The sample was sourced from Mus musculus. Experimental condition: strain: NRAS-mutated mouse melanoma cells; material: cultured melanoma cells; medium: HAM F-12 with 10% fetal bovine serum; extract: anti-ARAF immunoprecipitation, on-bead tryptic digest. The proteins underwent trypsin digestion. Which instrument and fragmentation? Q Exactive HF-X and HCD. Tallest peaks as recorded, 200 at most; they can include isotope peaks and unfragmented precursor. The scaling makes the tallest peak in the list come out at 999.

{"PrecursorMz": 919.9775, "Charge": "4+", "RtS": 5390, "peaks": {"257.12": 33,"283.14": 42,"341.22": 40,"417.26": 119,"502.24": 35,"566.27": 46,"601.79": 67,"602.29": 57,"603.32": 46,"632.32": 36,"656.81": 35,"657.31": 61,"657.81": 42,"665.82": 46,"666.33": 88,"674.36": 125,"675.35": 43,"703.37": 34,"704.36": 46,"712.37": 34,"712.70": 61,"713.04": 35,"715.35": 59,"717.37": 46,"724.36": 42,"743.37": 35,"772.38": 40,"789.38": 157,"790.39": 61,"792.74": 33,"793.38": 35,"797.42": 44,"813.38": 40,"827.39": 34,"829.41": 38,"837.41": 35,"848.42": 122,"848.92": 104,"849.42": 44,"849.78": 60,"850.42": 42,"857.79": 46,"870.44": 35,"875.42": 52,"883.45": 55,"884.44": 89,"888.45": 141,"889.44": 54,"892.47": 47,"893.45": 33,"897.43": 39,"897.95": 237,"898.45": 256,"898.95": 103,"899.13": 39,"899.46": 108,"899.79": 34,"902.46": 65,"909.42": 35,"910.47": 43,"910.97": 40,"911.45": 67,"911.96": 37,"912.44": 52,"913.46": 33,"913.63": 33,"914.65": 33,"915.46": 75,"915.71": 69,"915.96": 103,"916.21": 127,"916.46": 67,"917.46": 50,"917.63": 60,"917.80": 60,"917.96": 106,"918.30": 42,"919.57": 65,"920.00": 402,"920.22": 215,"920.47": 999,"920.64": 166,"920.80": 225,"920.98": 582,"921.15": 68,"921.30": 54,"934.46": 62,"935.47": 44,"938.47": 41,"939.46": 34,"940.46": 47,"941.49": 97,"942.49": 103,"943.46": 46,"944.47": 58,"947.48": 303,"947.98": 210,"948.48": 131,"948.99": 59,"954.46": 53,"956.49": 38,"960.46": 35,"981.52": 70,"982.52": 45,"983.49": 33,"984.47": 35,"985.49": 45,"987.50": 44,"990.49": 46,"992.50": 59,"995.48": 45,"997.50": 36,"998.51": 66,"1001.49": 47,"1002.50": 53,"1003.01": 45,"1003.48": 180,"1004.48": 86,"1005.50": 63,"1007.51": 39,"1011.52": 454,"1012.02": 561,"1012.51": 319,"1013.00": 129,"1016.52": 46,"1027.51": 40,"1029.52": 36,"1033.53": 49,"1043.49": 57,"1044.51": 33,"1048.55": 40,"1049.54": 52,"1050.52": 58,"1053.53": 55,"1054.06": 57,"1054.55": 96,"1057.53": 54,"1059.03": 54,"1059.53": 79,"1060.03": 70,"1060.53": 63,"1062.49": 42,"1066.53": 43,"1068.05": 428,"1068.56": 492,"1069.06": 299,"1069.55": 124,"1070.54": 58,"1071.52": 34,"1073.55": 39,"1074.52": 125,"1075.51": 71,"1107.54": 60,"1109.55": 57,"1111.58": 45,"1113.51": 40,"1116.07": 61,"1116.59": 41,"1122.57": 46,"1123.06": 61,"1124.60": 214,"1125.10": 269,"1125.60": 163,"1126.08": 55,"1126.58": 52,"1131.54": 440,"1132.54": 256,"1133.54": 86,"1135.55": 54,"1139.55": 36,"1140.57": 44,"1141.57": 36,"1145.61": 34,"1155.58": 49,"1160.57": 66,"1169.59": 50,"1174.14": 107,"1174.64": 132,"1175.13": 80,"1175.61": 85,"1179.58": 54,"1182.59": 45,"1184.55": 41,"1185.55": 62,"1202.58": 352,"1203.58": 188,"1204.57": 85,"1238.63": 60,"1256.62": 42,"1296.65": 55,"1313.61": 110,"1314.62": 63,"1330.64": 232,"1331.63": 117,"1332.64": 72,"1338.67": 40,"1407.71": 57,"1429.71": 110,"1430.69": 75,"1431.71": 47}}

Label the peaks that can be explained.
{"417.26": "y3 +NRK", "603.32": "y5 +AD", "674.36": "y6 +A", "789.38": "y7 +D", "888.45": "y8 +V", "1003.48": "y9 +D", "502.24": "y9++", "1074.52": "y10 +A", "1131.54": "y11 +G", "566.27": "y11++", "1202.58": "y12 +A", "601.79": "y12++", "1330.64": "y13 +Q", "665.82": "y13++", "1429.71": "y14 +V", "715.35": "y14++", "892.47": "y17++ +QLL", "1122.57": "y21++", "870.44": "y25+++", "797.42": "b7", "1296.65": "b13", "717.37": "b14++ +H", "848.42": "b16++ +FD", "897.95": "b17++ +V", "947.48": "b18++ +V", "1011.52": "b19++ +Q", "1068.05": "b20++ +L", "712.37": "b20+++", "1124.60": "b21++ +L", "1174.14": "b22++ +V", "985.49": "y9-H2O", "1113.51": "y11-H2O", "1184.55": "y12-H2O", "1185.55": "y12-NH3", "1313.61": "y13-NH3", "656.81": "y13-H2O++", "657.31": "y13-NH3++", "883.45": "y17-H2O++", "1182.59": "y22-NH3++", "283.14": "b3-NH3", "889.44": "b17-NH3++", "938.47": "b18-H2O++", "1002.50": "b19-H2O++", "1059.03": "b20-H2O++", "1059.53": "b20-NH3++", "1116.07": "b21-NH3++", "915.46": "prec-H2O++++", "915.71": "prec-NH3++++", "257.12": "int(QAG)", "341.22": "int(VQL)", "602.29": "y12++ iso1", "657.81": "y13-NH3++ iso1", "712.70": "b20+++ iso1", "713.04": "b20+++ iso2", "848.92": "b16++ iso1", "849.42": "b16++ iso2", "898.45": "b17++ iso1", "898.95": "b17++ iso2", "915.96": "prec-NH3++++ iso1", "916.21": "prec-NH3++++ iso2", "947.98": "b18++ iso1", "948.48": "b18++ iso2", "948.99": "b18++ iso3", "1003.01": "b19-H2O++ iso1", "1004.48": "y9 iso1", "1012.02": "b19++ iso1", "1012.51": "b19++ iso2", "1060.03": "b20-NH3++ iso1", "1060.53": "b20-NH3++ iso2", "1068.56": "b20++ iso1", "1069.06": "b20++ iso2", "1069.55": "b20++ iso3", "1125.10": "b21++ iso1", "1125.60": "b21++ iso2", "1132.54": "y11 iso1", "1133.54": "y11 iso2", "1174.64": "b22++ iso1", "1175.13": "b22++ iso2", "1203.58": "y12 iso1"}

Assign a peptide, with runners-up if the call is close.
KGNTPLWLASNGGHFDVVQLLVQAGADVDAADNRK
Confidence: firm, 99%
Other possibilities: n/a

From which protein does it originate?
Ankyrin repeat and KH domain containing 1 (Ankhd1, E9PUR0), residues 1327 to 1361; number of other genes with the same peptide: 1.

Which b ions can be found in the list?
b7, b13, b14, b16, b17, b18, b19, b20, b21 and b22.